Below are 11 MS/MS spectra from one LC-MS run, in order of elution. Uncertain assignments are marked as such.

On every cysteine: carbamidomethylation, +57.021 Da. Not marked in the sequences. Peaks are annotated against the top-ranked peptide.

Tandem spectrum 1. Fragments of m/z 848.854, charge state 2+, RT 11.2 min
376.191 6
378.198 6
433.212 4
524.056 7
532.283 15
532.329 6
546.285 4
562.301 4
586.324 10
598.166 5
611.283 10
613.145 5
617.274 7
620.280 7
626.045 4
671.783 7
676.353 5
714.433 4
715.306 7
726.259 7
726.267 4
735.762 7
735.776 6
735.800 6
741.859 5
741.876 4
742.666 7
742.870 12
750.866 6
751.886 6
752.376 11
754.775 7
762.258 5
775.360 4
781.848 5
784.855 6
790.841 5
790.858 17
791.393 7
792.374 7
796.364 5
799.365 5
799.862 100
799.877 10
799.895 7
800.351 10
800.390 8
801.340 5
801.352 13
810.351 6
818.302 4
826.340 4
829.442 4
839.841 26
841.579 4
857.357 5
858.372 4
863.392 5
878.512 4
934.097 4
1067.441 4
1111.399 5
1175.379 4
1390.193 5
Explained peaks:
376.191  y3
433.212  y4
532.283  y5
586.324  b5
726.267  y13-H2O++
799.862  parent-H3PO4++
839.841  parent-H2O++
857.357  y8
1067.441  b10-H3PO4
1111.399  y10
Match: KVQTESS[+79.9663]TGS[+79.9663]VGSNR, low, 40%; or KVQTES[+79.9663]STGS[+79.9663]VGSNR, very low, 35%; or KVQTESS[+79.9663]T[+79.9663]GSVGSNR, very low, 5%
The fragments leave the site open.

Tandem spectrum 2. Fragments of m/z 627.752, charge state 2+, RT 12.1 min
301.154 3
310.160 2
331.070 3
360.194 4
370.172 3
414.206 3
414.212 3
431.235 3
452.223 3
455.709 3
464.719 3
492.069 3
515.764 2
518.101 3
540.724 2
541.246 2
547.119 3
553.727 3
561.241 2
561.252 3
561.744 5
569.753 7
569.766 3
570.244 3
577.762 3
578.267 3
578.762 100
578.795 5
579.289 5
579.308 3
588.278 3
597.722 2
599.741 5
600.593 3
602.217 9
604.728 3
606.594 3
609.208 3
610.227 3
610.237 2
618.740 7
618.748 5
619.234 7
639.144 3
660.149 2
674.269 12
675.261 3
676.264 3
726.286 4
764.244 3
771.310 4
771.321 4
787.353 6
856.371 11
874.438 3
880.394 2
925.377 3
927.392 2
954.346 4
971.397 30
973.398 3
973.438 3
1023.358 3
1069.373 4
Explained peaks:
301.154  b3
360.194  y3
370.172  b4-H3PO4
414.212  y4-NH3
431.235  y4
578.762  parent-H3PO4++
618.748  parent-H2O++
619.234  parent-NH3++
639.144  DS[+79.9663]LY[+79.9663] internal
674.269  y5
726.286  b6-H3PO4
787.353  y6
856.371  y7-H3PO4
925.377  b8-H3PO4
954.346  y7
971.397  y8-H3PO4
1023.358  b8
1069.373  y8
Match: GKDS[+79.9663]LY[+79.9663]AQGR, high, 99%
Share of listed intensity explained: 58%; Bonds covered: 7 of 9; Order not shown by the fragments: G1-K2, G9-R10

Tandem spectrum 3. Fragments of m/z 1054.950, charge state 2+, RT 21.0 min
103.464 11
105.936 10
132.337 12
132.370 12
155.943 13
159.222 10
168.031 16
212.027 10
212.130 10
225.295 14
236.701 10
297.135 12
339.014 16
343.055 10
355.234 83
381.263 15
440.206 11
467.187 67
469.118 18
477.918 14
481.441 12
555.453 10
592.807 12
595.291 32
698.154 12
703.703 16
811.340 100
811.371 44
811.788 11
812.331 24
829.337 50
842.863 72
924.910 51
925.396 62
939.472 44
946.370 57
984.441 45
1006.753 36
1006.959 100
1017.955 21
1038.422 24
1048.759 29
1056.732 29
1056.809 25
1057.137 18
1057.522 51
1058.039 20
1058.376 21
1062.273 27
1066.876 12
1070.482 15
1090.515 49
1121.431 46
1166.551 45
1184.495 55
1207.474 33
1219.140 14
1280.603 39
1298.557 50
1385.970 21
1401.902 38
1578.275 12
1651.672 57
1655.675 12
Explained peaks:
811.340  b7
829.337  y7
1184.495  y11-NH3
1298.557  y12
1651.672  y15
Match: TCPVHESPSGIDTSETS[+79.9663]PK, low, 40%; or TCPVHESPSGIDTSET[+79.9663]SPK, very low, 10%; or TCPVHESPSGIDTS[+79.9663]ETSPK, very low, 5%
The fragments leave the site open.

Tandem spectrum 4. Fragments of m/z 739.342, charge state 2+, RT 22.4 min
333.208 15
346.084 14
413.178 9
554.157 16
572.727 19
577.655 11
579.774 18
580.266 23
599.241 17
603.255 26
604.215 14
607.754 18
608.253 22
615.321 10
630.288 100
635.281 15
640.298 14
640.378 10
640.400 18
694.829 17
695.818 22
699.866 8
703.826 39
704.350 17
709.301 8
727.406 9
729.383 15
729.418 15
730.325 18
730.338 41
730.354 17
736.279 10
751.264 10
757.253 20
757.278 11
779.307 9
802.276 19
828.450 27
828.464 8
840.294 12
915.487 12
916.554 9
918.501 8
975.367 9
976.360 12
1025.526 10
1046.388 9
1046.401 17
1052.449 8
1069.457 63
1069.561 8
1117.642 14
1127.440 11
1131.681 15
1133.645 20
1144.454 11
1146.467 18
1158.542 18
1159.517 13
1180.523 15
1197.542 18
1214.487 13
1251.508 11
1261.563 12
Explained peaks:
333.208  y3
413.178  STSH internal
579.774  y10++
607.754  b11-H2O++
608.253  b11-H2O++ isotope
630.288  y11++
640.378  y6
694.829  y12-H2O++
703.826  y12++
727.406  y7
730.338  parent-H2O++
751.264  b6
828.464  y8
915.487  y9
975.367  b8
1046.401  b9
1127.440  b10-H2O
1214.487  b11-H2O
Match: AFTY[+79.9663]STSHAVSVK, high, 98%
Share of listed intensity explained: 35%; Bonds covered: 10 of 12; Order not shown by the fragments: S11-K13

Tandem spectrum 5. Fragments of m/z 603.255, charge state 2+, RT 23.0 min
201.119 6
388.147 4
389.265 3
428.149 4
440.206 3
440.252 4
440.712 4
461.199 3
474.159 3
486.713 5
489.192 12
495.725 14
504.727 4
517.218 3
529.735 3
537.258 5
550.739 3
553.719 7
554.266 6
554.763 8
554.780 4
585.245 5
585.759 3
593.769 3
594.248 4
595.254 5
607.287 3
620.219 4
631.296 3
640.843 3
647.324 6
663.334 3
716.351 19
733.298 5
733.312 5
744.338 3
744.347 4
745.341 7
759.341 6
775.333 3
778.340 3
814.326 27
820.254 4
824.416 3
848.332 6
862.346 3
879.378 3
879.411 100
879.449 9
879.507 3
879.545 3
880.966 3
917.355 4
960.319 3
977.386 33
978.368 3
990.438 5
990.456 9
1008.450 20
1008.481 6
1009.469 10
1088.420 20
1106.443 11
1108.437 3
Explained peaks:
440.206  y7-H3PO4++
461.199  b4-H3PO4
489.192  y7++
504.727  y8-H3PO4++
553.719  y8++
554.266  parent-H3PO4++
554.763  parent-H3PO4++ isotope
594.248  parent-H2O++
647.324  y5
716.351  y6-H3PO4
814.326  y6
848.332  b7-H3PO4
879.411  y7-H3PO4
977.386  y7
1008.450  y8-H3PO4
1088.420  y8-H2O
1106.443  y8
Match: VEYS[+79.9663]EEELK, high, 99%
Share of listed intensity explained: 58%; Bonds covered: 4 of 8; Order not shown by the fragments: E5-K9

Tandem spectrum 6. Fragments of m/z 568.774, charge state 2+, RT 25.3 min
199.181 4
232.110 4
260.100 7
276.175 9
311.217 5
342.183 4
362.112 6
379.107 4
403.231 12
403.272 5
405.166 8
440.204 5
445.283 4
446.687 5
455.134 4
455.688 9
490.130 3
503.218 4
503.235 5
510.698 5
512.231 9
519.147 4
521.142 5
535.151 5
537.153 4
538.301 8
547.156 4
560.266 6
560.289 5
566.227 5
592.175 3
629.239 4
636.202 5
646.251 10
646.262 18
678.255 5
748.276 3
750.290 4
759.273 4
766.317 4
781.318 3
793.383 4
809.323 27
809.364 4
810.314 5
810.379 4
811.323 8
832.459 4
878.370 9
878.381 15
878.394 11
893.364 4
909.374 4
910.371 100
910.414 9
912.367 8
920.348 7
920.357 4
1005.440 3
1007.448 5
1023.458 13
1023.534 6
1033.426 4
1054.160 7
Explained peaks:
199.181  a2
403.231  y4
405.166  y6++
446.687  y7-H2O++
455.688  y7++
512.231  y8++
560.266  parent-NH3++
629.239  y5-NH3
646.262  y5
809.323  y6
910.371  y7
1005.440  y8-H2O
1023.458  y8
Match: ILTYY[+79.9663]GAQK, high, 99%
Share of listed intensity explained: 44%; Bonds covered: 5 of 8; Order not shown by the fragments: G6-K9

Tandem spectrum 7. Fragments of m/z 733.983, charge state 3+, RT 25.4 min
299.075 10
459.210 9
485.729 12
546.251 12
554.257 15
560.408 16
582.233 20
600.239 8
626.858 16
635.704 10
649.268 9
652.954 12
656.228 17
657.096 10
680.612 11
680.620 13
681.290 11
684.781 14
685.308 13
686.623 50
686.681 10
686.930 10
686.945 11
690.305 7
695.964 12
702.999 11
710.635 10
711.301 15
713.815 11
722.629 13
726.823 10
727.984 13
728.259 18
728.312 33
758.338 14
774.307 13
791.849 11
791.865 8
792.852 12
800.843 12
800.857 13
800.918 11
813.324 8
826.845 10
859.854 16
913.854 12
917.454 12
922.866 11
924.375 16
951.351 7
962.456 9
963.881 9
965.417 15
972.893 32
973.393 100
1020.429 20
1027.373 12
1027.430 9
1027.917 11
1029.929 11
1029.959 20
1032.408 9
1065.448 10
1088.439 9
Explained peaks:
485.729  y9++
554.257  y10++
582.233  b5-H2O
600.239  b5
685.308  y12++
686.623  y18+++
713.815  y13++
727.984  parent-H2O+++
728.312  parent-NH3+++
774.307  b7
791.849  y15-H2O++
800.857  y15++
813.324  b8-H2O
826.845  b15++
913.854  y16-NH3++
963.881  y17-H2O++
972.893  y17++
1020.429  y18-H2O++
1027.430  b19++
Match: AALTY[+79.9663]SSGFDHHLGDQSGEK, fairly high, 90%
Share of listed intensity explained: 33%; Bonds covered: 9 of 19; Order not shown by the fragments: T4-Y5, F9-D10, H12-D15, Q16-E19

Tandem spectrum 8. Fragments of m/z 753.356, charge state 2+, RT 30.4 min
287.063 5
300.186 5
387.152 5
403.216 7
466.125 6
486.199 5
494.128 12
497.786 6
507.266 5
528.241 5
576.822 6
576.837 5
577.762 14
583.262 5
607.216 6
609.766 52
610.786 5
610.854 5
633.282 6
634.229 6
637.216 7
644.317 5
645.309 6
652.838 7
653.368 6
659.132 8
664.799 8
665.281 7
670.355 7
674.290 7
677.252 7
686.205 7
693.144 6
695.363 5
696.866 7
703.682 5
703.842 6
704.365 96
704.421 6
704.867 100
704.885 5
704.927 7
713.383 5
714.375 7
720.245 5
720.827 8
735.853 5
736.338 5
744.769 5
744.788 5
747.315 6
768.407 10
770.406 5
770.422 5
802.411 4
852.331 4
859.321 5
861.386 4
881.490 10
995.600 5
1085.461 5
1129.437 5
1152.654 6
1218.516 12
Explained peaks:
494.128  b5-H2O
497.786  y8++
507.266  LHQQ internal
576.822  y10++
607.216  b6-H2O
653.368  y5
704.365  parent-H3PO4++
704.867  parent-H3PO4++ isotope
768.407  y6
881.490  y7
1085.461  b10-H2O
1152.654  y10
Match: S[+79.9663]GEGTLLDLHQQK, fairly high, 90%
Share of listed intensity explained: 42%; Bonds covered: 5 of 12; Order not shown by the fragments: S1-E3, G4-T5, L9-K13

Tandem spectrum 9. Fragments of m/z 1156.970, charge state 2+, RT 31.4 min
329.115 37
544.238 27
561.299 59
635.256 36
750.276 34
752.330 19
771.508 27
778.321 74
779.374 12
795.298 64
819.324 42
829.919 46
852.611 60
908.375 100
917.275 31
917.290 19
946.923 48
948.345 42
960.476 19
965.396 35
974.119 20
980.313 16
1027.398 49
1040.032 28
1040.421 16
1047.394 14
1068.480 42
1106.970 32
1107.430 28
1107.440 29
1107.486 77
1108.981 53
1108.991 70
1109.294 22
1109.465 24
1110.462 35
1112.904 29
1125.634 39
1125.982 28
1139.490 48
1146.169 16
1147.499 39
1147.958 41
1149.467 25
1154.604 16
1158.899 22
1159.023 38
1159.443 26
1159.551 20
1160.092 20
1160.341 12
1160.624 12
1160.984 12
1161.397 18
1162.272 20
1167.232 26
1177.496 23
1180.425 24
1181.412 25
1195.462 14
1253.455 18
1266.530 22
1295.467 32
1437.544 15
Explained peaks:
561.299  y4
750.276  b6
1147.958  parent-H2O++
1180.425  b10
1295.467  b11
Match: LM[+15.9949]HNAS[+79.9663]DSEVDQDDVVEWK, low, 45%; or LM[+15.9949]HNASDS[+79.9663]EVDQDDVVEWK, very low, 15%
The fragments leave the site open.

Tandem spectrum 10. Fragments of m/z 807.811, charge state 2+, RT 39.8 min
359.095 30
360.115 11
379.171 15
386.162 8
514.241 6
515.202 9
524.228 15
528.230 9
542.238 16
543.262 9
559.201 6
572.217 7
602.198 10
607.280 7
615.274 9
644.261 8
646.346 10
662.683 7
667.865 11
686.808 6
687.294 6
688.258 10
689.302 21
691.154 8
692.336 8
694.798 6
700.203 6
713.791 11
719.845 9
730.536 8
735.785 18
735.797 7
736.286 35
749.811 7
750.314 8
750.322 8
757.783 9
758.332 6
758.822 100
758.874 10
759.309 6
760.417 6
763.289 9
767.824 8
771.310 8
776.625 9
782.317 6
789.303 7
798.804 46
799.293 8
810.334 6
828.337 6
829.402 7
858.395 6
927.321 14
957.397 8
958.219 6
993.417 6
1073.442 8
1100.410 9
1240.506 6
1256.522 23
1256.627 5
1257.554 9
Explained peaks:
359.095  y2
379.171  b4
514.241  a5
515.202  y3
524.228  b5-H2O
542.238  b5
644.261  y4-H2O
686.808  y10-H3PO4++
689.302  b6
735.785  y10++
758.332  b7-H3PO4
758.822  parent-H3PO4++
759.309  y5
798.804  parent-H2O++
799.293  parent-NH3++
828.337  y6-H3PO4
1100.410  b9
1256.522  b10
Match: GSPHYFS[+79.9663]PFRPY[+79.9663], high, 99%
Share of listed intensity explained: 47%; Bonds covered: 7 of 11; Order not shown by the fragments: G1-S2, P3-H4, P8-F9, P11-Y12

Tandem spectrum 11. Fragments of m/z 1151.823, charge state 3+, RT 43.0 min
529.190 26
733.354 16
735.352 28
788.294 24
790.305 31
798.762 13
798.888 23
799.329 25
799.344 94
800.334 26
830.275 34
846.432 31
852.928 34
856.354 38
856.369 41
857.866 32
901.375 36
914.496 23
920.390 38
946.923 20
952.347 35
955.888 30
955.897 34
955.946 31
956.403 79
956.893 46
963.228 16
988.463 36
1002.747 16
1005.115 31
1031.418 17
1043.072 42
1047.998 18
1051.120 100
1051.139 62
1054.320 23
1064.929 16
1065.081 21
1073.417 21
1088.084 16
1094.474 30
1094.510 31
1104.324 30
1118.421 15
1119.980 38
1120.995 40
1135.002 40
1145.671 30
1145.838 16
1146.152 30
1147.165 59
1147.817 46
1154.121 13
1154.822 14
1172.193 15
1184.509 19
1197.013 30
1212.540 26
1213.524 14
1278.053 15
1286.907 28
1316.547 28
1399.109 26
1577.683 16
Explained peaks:
529.190  b4
733.354  y6
788.294  b6
846.432  y7
901.375  b7
920.390  y15++
955.897  y16++
1051.120  y27+++
1119.980  y19++
1145.838  parent-H2O+++
1146.152  parent-NH3+++
1212.540  y21++
1316.547  b11
1399.109  y24++
Match: [+42.0106]-MEPEQMLEGQTQVAENPHSEY[+79.9663]GLTDNVER, medium, 80%; or [+42.0106]-MEPEQMLEGQTQVAENPHS[+79.9663]EYGLTDNVER, very low, 10%
The fragments leave the site open.

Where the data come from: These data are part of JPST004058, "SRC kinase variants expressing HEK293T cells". organism=Homo sapiens. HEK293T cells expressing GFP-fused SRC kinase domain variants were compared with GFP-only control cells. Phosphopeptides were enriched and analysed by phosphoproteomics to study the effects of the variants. Recorded for this sample: strain: HEK293T; material: cell lysate; extract: TiO2 phosphopeptide enrichment. The proteins were cleaved with trypsin.